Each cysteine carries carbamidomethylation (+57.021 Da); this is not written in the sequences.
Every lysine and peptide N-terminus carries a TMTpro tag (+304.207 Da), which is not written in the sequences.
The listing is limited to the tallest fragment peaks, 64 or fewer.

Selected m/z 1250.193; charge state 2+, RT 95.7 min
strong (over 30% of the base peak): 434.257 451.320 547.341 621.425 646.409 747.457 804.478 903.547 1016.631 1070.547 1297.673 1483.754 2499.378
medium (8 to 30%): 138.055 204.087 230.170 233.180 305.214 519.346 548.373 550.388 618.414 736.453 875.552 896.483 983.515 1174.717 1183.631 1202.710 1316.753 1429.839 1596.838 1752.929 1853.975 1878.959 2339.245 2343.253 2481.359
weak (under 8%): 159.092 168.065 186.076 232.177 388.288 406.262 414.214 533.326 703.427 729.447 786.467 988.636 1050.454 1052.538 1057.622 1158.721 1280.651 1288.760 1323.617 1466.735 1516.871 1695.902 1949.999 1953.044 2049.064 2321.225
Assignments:
immonium W	159.092
cleaved tag	305.214
a1	406.262
internal LWN	414.214
b1	434.257
y1	451.320
a2	519.346
b2	547.341
y2	550.388
a3	618.414
y3	621.425
b3	646.409
b4-18	729.447
y4	736.453
b4	747.457
b5-18	786.467
b5	804.478
a6	875.552
y5	896.483
b6	903.547
y6	983.515
a7	988.636
b7	1016.631
y7-18	1052.538
y7	1070.547
a8	1174.717
y8	1183.631
b8	1202.710
y9-17	1280.651
a9	1288.760
y9	1297.673
b9	1316.753
b10	1429.839
y10-17	1466.735
y10	1483.754
b11	1516.871
y11	1596.838
y12	1695.902
y13	1752.929
y14	1853.975
b14	1878.959
b15	1949.999
y15	1953.044
b16	2049.064
precursor	2499.378
Sequence: ELVTGVLWNLSSCDAVK (confidence 99%)
PTMs: only the fixed ones; Share of listed intensity explained: 88%; Backbone bonds with an ion: 16 of 16; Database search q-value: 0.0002

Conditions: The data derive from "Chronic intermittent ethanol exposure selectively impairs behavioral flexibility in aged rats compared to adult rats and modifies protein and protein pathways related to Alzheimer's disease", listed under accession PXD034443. Source species: Rattus norvegicus. The sample: material: hippocampus; time: aged (70 weeks old at start); tmt mix: ethanol gavage and water gavage rats; fraction: 16. The proteins were cleaved with trypsin. Instrument = Q Exactive HF.